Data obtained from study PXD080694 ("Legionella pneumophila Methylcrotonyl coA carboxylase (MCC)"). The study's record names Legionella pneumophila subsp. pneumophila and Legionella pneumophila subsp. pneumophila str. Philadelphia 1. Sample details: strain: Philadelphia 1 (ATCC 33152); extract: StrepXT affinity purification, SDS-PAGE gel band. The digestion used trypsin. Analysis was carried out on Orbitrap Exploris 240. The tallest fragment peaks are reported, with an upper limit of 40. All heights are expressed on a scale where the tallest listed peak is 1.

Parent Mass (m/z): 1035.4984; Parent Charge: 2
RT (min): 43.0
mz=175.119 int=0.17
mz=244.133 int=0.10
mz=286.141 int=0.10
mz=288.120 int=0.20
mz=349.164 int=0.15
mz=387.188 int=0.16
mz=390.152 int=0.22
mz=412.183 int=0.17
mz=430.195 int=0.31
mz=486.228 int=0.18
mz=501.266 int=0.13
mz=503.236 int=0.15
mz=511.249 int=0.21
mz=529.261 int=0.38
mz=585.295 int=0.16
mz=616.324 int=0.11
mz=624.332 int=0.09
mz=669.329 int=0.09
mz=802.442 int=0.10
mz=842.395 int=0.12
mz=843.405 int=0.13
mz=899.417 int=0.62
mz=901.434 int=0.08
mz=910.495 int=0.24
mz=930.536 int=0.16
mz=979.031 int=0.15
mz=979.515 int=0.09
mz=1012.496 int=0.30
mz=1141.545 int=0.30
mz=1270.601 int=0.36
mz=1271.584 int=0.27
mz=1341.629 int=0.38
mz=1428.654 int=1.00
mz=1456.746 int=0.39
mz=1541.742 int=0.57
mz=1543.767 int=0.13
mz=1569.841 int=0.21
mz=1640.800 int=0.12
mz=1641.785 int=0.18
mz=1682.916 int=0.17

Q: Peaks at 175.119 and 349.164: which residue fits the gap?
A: The observed gap, 174.045, agrees with the residue mass of cysteine (C) with propionamide, 174.046.

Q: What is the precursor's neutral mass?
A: (m/z − 1.00728) × 2 = 2068.982 Da.

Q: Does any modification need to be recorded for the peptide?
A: Yes, it is modified: propionamide on C19.

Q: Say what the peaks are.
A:
  175.119 y1 +R
  349.164 y2 +C[Propionamide]
  486.228 y3 +H
  585.295 y4 +V
  842.395 y7 +GAE
  899.417 y8 +G
  1012.496 y9 +L
  1141.545 y10 +E
  1270.601 y11 +E
  1341.629 y12 +A
  1428.654 y13 +S
  1541.742 y14 +I
  1640.800 y15 +V
  244.133 b3 +AAT
  430.195 b5 +GE
  529.261 b6 +V
  412.183 b5-H2O
  511.249 b6-H2O
  624.332 b7-H2O
  501.266 a6
  286.141 int GEV
  288.120 int TGE
  387.188 int TGEV
  843.405 y7 13C

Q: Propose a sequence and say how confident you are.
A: AATGEVISAEELGGAEVHC[Propionamide]R
Assignment confidence: fairly high

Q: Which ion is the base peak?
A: Ion: y13. m/z: 1428.654. Corresponds to the last 13 residues (SAEELGGAEVHCR), charge 1+.

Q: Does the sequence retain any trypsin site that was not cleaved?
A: It has none.

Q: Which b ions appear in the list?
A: b3, b5 and b6.